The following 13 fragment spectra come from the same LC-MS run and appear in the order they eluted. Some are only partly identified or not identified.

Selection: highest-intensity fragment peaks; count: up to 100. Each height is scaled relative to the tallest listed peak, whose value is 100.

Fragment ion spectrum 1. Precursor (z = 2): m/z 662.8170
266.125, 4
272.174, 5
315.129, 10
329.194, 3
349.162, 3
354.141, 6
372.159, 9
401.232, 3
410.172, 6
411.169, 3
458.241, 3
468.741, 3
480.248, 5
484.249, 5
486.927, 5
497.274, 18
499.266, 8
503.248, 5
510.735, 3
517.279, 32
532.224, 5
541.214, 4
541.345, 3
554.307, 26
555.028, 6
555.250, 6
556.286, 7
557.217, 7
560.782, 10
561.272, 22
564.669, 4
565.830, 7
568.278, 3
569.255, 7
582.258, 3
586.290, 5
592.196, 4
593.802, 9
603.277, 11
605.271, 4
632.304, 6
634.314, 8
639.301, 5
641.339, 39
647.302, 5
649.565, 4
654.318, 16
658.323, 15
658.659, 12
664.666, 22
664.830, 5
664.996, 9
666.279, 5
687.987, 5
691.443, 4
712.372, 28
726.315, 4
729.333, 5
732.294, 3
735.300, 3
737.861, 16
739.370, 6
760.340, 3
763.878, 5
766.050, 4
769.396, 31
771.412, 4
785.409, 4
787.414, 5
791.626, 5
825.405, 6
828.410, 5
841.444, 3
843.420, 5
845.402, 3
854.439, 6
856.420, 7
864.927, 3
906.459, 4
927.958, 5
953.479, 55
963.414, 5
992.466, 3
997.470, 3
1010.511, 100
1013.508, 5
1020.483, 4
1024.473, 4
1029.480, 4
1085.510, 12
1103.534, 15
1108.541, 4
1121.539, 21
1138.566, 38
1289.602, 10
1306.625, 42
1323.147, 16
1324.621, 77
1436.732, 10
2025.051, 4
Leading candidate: GEQGPSGASGPAGPR
Reliability: almost certain
Modified residues: none | Precursor mass error: +2.0 ppm
Fragment annotation: {"y2": 272.174, "b3": 315.129, "y3": 329.194, "b4-H2O": 354.141, "y5-NH3": 480.248, "y5": 497.274, "y6": 554.307, "y13-H2O(2+)": 560.782, "y13-NH3(2+)": 561.272, "y14(2+)": 634.314, "y7": 641.339, "b8-H2O": 666.279, "y8": 712.372, "y9": 769.396, "y10": 856.420, "y11": 953.479, "y12": 1010.511, "y13-NH3": 1121.539, "y13": 1138.566, "precursor": 1324.621}

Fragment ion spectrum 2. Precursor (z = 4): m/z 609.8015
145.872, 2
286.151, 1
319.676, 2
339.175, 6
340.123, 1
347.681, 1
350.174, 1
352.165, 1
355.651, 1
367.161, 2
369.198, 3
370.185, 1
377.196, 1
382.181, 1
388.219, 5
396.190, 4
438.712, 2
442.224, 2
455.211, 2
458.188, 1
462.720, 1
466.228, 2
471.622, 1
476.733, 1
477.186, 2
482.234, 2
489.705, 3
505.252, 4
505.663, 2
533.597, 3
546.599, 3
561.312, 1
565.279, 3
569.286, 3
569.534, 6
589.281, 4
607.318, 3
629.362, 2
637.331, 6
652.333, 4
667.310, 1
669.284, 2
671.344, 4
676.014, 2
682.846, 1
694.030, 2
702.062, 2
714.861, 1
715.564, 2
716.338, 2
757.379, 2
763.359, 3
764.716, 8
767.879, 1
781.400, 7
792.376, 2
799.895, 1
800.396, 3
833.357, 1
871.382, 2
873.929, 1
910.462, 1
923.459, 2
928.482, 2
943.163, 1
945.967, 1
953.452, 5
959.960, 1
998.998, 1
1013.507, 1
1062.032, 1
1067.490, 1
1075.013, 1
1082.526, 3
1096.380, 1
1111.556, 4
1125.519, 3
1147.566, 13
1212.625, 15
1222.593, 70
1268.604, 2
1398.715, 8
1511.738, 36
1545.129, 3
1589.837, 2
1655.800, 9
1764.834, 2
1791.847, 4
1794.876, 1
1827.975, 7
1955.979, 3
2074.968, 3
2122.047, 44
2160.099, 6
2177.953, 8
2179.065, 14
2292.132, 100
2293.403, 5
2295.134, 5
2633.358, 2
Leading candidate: GSP(ox)GP(ox)AGPKGSP(ox)GEAGRP(ox)GEAGLP(ox)GAK
Reliability: less likely
Other contenders: GSP(ox)GPAGP(ox)KGSP(ox)GEAGRP(ox)GEAGLP(ox)GAK (less likely)
The peaks do not settle the modification site.
Fragment annotation (top candidate): {"y4": 388.219, "y17(3+)": 533.597, "y7": 629.362, "y14(2+)": 671.344, "b9-H2O": 763.359, "y25(3+)": 764.716, "y17(2+)": 799.895, "y10-H2O": 910.462, "y10": 928.482, "y13": 1212.625, "y15": 1398.715, "y16": 1511.738, "y18": 1655.800, "y23": 2122.047, "y24": 2179.065, "y25": 2292.132}

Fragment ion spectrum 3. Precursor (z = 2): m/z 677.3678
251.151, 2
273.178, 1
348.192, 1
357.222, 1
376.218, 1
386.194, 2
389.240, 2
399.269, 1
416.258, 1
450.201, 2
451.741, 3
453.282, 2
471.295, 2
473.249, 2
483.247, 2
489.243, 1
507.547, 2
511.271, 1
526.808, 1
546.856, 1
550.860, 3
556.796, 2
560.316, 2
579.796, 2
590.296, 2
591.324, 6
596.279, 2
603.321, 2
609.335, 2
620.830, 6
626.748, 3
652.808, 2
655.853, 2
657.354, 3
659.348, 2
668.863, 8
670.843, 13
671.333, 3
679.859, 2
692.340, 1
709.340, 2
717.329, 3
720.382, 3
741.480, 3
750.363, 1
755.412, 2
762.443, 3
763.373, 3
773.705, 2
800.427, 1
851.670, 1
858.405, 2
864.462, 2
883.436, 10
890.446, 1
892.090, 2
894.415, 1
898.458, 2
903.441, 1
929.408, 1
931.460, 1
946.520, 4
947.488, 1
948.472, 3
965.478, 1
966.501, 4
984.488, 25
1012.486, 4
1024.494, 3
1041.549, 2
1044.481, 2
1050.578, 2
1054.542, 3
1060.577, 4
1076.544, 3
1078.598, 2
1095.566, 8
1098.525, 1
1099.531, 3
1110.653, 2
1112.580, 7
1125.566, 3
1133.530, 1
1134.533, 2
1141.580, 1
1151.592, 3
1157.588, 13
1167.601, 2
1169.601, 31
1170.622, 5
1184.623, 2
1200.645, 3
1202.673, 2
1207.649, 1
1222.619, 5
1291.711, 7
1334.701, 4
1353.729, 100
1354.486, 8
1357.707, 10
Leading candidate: LAK(cam)TYETTLEK
Reliability: about even
Other contenders: (cam)-LAKTYETTLEK (less likely)
The peaks do not settle the modification site.
Fragment annotation (top candidate): {"y3": 389.240, "b4-H2O": 453.282, "b4": 471.295, "b8(2+)": 483.247, "y5": 591.324, "y10(2+)": 620.830, "precursor-NH3(2+)": 668.863, "y6": 720.382, "b7": 864.462, "y7": 883.436, "b8-H2O": 947.488, "b8-NH3": 948.472, "b8": 965.478, "y8": 984.488, "a9": 1050.578, "b9-H2O": 1060.577, "b9": 1078.598, "y9-H2O": 1151.592, "y9": 1169.601, "y10-H2O": 1222.619, "precursor": 1353.729}

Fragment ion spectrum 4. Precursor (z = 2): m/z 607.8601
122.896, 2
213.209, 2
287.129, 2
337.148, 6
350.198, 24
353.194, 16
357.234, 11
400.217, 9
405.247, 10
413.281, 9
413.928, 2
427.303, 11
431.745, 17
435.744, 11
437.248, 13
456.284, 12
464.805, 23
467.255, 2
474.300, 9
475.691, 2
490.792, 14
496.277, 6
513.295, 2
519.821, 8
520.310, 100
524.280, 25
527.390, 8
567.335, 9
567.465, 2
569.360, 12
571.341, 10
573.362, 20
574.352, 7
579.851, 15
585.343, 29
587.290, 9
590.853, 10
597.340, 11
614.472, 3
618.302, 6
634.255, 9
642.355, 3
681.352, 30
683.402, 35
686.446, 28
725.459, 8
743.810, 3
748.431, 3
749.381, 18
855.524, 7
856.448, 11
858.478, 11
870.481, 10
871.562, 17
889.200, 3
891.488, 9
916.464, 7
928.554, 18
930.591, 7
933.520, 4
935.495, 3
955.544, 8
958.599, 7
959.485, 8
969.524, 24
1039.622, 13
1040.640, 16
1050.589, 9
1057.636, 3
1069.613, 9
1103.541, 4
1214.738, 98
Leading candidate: GTQGK(cam)IVDLVK
Reliability: less likely
Other contenders: (cam)-GTQGKIVDLVK (less likely)
The peaks do not settle the modification site.
Fragment annotation (top candidate): {"y4-H2O": 456.284, "y4": 474.300, "y9-H2O(2+)": 519.821, "y9-NH3(2+)": 520.310, "y5": 573.362, "b6": 642.355, "y6": 686.446, "b8": 856.448, "y7": 871.562, "b9": 969.524, "y9-NH3": 1039.622, "b10-H2O": 1050.589}

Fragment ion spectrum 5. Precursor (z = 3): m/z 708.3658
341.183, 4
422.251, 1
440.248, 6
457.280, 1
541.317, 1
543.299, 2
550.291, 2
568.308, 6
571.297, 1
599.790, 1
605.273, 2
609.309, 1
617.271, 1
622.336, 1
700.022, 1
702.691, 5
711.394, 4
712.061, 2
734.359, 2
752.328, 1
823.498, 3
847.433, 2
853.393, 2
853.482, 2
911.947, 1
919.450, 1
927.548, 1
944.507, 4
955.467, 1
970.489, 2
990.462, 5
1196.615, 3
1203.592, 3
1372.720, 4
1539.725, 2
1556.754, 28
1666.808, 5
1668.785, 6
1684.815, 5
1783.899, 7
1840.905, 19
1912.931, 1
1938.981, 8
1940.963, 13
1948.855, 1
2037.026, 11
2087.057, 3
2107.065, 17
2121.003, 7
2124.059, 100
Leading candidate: RGHLFLQ(-nh3)TDQPIYNPGQR
Reliability: less likely
Other contenders: RGHLFLQTDQ(-nh3)PIYNPGQR (less likely)
The peaks do not settle the modification site.
Fragment annotation (top candidate): {"y5": 571.297, "precursor-NH3(3+)": 702.691, "y6": 734.359, "y7": 847.433, "y8": 944.507, "y16(2+)": 955.467, "b12-NH3": 1372.720, "b14": 1666.808}

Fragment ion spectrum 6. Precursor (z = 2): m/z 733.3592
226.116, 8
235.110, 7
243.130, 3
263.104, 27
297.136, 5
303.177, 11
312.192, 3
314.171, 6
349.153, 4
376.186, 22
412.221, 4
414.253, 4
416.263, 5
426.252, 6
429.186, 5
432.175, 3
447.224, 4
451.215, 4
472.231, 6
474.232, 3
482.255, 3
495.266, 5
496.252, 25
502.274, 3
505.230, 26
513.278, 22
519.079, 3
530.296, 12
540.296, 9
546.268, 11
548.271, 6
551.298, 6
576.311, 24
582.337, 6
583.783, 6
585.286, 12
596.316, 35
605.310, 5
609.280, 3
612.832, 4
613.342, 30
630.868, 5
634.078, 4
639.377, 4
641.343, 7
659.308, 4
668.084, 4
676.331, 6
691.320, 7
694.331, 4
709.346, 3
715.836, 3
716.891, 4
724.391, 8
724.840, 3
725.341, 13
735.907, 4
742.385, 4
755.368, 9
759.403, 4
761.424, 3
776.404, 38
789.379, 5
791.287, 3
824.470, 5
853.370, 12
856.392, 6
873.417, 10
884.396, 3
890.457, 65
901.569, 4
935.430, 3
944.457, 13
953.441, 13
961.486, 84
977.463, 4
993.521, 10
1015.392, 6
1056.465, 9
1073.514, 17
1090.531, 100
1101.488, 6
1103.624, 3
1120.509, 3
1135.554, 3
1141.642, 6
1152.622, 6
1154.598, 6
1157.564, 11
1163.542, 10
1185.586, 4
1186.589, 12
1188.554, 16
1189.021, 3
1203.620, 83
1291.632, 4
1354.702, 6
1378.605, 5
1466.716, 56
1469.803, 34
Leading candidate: no confident match

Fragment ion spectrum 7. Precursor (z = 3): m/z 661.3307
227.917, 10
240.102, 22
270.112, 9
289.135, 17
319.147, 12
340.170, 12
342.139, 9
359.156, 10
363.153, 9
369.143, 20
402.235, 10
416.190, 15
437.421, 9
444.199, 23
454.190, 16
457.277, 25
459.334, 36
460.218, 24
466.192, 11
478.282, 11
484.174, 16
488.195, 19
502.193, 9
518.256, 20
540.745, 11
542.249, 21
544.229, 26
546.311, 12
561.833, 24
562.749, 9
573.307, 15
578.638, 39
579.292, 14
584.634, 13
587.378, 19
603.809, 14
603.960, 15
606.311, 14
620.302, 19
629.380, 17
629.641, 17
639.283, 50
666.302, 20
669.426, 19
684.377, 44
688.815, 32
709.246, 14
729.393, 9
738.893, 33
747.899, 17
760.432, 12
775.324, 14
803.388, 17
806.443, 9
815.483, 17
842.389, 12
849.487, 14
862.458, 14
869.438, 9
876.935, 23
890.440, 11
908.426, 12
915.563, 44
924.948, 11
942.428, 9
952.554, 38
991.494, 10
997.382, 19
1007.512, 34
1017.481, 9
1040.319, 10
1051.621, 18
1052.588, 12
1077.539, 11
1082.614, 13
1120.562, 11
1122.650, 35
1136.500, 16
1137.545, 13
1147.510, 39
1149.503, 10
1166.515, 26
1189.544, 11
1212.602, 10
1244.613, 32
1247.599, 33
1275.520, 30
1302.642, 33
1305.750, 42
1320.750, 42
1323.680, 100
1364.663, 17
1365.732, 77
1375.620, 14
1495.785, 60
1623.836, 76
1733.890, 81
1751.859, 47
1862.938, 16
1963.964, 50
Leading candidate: TEQEEGGEAVHEVEVVIK
Reliability: almost certain
Modified residues: none | Precursor mass error: +3.2 ppm
Fragment annotation: {"b3": 359.156, "b4": 488.195, "y10(2+)": 561.833, "y16(3+)": 584.634, "y5": 587.378, "y6-NH3": 669.426, "y14-H2O(2+)": 738.893, "y14(2+)": 747.899, "y7": 815.483, "y8": 952.554, "precursor(2+)": 991.494, "y9": 1051.621, "y10": 1122.650, "b11-H2O": 1149.503, "y13": 1365.732, "y15": 1623.836, "y16-H2O": 1733.890, "y16": 1751.859, "y17-H2O": 1862.938}

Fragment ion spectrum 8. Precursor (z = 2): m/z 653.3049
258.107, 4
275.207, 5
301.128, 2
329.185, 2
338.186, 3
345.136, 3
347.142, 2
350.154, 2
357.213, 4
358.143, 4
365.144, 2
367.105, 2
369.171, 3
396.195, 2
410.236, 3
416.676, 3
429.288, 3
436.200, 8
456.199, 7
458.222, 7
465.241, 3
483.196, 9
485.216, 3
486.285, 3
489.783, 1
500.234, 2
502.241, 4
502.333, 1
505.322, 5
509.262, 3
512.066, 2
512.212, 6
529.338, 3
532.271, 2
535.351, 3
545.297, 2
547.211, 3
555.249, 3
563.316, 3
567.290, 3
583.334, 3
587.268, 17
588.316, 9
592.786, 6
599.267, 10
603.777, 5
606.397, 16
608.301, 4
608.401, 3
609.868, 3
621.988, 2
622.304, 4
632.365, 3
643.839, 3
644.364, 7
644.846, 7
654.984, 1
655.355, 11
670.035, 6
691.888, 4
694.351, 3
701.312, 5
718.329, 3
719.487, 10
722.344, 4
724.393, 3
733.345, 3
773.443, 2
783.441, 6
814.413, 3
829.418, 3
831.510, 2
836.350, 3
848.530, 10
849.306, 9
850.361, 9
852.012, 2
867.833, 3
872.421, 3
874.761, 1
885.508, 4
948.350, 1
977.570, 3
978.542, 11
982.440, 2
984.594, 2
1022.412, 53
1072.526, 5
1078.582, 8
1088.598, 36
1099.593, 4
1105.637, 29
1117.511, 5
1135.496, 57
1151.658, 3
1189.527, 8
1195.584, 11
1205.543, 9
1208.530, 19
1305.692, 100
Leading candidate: VALGDGGHYTC(cam)R
Reliability: almost certain
Modified residues: carbamidomethylation on C11 | Precursor mass error: +1.6 ppm
Fragment annotation: {"y7-H2O(2+)": 416.676, "y3": 436.200, "y8(2+)": 483.196, "y4": 599.267, "y11(2+)": 603.777, "y7": 850.361, "y8-NH3": 948.350, "y9": 1022.412, "y10": 1135.496, "y11-NH3": 1189.527}

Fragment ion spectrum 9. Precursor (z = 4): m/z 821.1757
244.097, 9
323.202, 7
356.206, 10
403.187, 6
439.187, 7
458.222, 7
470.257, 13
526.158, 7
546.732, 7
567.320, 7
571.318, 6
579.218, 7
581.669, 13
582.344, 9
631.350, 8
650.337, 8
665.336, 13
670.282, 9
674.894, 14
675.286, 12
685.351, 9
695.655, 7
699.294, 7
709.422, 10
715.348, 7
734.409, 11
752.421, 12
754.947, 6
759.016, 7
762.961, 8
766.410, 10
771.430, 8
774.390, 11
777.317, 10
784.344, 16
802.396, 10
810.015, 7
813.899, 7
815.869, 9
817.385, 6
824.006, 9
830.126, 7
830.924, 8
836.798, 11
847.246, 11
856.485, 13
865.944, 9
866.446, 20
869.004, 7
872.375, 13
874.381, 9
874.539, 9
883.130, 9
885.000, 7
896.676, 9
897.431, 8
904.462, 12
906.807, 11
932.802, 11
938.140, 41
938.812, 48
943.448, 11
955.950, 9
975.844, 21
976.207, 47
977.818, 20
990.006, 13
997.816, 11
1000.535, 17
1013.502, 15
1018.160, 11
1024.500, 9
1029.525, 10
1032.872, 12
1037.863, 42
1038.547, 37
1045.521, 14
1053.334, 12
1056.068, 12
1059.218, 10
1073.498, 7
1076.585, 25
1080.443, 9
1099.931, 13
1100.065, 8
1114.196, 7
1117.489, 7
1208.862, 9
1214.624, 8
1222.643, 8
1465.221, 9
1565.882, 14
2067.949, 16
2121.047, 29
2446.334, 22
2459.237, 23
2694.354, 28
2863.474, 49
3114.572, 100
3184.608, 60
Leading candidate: no confident match

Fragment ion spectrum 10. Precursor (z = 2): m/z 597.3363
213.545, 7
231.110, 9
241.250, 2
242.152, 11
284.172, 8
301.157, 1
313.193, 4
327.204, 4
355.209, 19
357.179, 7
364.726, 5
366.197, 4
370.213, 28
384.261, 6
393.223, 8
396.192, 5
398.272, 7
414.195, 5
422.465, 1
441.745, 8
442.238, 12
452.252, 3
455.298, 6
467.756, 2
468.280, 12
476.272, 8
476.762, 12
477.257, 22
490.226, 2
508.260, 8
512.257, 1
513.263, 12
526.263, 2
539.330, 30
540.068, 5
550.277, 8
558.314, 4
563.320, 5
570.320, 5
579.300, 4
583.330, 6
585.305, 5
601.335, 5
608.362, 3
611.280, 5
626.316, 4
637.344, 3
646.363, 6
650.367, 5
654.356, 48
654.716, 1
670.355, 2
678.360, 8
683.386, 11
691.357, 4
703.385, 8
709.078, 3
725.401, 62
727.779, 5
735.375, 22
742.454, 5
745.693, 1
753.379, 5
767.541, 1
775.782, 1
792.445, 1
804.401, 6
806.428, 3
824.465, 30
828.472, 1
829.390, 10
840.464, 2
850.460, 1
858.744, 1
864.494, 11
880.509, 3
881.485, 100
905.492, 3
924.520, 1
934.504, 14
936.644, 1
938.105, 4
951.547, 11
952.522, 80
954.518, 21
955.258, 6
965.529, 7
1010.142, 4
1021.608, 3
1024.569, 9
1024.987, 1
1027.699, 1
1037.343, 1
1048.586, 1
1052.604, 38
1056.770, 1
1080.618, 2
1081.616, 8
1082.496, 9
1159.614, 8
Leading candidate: QIAEHNILQK
Reliability: more likely than not
Fragment annotation: {"b2": 242.152, "b3": 313.193, "b4": 442.238, "y8-H2O(2+)": 467.756, "y8(2+)": 476.762, "b5": 579.300, "b7": 806.428, "y7": 881.485, "y8-H2O": 934.504, "y8": 952.522, "y9-NH3": 1048.586}

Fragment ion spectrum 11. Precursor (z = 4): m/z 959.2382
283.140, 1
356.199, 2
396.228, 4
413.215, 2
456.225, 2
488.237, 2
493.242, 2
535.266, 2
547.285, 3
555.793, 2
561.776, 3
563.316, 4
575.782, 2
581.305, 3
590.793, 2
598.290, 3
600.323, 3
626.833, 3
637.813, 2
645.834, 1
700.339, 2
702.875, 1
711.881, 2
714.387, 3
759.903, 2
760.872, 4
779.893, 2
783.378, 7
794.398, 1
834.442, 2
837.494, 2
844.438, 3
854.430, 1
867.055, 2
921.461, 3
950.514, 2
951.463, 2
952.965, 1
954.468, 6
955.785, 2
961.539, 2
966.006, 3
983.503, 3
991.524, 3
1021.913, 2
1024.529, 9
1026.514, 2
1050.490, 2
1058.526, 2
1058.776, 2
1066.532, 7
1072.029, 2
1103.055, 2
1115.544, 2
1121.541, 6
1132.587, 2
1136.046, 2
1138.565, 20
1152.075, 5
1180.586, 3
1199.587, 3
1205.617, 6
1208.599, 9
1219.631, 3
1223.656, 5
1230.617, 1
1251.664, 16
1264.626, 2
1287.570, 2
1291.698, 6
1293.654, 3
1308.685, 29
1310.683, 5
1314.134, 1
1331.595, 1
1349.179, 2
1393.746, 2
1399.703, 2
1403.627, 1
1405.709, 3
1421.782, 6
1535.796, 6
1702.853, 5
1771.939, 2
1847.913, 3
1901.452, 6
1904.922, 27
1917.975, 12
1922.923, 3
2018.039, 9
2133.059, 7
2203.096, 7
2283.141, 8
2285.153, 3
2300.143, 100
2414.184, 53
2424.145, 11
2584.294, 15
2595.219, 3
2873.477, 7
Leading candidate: no peptide assigned

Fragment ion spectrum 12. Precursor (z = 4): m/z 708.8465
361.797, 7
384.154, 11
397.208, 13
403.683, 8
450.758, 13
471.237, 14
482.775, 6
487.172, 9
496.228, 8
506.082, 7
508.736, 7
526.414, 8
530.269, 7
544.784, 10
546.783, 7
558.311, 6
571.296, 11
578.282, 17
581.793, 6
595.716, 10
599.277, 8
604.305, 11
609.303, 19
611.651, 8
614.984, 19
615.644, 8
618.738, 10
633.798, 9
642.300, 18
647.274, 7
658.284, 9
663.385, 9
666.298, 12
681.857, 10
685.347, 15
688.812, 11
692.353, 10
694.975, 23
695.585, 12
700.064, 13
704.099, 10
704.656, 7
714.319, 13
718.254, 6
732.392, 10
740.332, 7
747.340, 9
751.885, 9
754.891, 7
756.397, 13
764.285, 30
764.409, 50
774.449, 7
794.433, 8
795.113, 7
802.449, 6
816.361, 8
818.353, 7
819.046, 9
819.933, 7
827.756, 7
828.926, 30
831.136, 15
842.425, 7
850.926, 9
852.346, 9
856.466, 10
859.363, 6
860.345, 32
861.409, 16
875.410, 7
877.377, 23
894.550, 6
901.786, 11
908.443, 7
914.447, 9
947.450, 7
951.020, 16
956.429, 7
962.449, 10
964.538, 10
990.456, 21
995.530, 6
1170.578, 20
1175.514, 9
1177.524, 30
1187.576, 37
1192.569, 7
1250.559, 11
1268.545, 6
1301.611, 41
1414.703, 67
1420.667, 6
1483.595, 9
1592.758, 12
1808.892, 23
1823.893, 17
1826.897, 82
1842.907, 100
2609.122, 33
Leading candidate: SM(ox)GGK(carb)EDLIWELLNQAQEHFGKDK
Reliability: less likely
Other contenders: (carb)-SM(ox)GGKEDLIWELLNQAQEHFGKDK (less likely)
The peaks do not settle the modification site.
Fragment annotation (top candidate): {"y9(2+)": 530.269, "y15(3+)": 614.984, "y11-H2O(2+)": 642.300, "b7": 764.285, "y13(2+)": 764.409, "y14(2+)": 828.926, "y7-H2O": 842.425, "b8-H2O": 859.363, "b8-NH3": 860.345, "b8": 877.377, "b16-NH3(2+)": 914.447, "b9": 990.456, "y10": 1187.576, "y11": 1301.611, "y12": 1414.703, "b16-H2O": 1826.897, "y15": 1842.907}

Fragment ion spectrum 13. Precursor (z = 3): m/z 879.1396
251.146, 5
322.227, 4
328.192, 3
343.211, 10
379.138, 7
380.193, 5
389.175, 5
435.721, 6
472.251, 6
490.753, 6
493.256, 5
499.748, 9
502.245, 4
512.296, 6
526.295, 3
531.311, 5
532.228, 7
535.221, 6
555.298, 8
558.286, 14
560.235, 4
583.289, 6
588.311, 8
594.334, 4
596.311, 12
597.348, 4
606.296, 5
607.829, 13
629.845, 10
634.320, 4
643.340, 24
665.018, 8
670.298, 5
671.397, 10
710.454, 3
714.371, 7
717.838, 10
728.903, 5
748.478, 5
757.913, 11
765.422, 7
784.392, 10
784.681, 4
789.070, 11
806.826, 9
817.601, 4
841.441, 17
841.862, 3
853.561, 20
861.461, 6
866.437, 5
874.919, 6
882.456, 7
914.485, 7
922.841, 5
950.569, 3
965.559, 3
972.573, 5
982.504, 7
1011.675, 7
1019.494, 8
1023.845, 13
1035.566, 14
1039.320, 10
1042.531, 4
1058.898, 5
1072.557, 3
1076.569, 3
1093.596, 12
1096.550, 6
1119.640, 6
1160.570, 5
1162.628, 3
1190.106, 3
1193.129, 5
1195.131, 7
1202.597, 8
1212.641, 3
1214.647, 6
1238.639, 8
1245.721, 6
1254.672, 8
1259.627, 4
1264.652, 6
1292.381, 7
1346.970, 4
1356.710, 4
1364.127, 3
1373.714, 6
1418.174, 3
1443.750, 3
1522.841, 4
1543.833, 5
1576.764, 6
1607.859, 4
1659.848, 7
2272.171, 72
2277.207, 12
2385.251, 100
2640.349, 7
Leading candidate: not identified

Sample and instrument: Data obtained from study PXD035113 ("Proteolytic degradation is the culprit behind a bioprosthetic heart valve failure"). Species: Homo sapiens. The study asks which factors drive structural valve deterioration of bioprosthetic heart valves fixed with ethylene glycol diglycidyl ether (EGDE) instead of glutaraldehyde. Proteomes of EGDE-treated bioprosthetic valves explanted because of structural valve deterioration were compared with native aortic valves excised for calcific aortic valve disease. Leaflet tissue homogenised in T-PER with protease inhibitors, acetone precipitation, urea, DTT/iodoacetamide, trypsin digestion, C18 ZipTip desalting; nanoUHPLC C18 (Bruker Fifteen column), timsTOF Pro DDA-PASEF, positive mode. enzyme=trypsin.